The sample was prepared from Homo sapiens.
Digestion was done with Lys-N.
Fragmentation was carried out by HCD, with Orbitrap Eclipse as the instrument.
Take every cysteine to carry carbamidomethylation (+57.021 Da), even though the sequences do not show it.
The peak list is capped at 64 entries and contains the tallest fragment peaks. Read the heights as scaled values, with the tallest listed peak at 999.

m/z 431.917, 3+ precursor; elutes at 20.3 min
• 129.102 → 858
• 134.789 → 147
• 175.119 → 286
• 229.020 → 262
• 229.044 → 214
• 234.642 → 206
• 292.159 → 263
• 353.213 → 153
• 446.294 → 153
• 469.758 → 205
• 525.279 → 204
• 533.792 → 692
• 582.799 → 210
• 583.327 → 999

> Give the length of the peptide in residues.
A total of 10 residues.

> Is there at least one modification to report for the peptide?
Nope.

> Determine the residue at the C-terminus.
Residue: arginine (R).

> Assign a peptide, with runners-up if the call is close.
KVQLIEDRHR, firm, 99%

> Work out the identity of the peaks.
y1+ (175.119), y3++ (234.642), y4++ (292.159), y7++ (469.758), y8++ (533.792), y9++ (583.327), y8-NH3++ (525.279)

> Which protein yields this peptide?
Spectrin beta chain, erythrocytic (SPTB, P11277), residues 1248 to 1257.

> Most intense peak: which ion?
The annotation at m/z 583.327 is y9++, which stands for the last 9 residues (VQLIEDRHR), charge 2+.

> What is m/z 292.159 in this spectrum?
m/z 292.159 is assigned as y4++, that is, the last 4 residues (DRHR), charge 2+.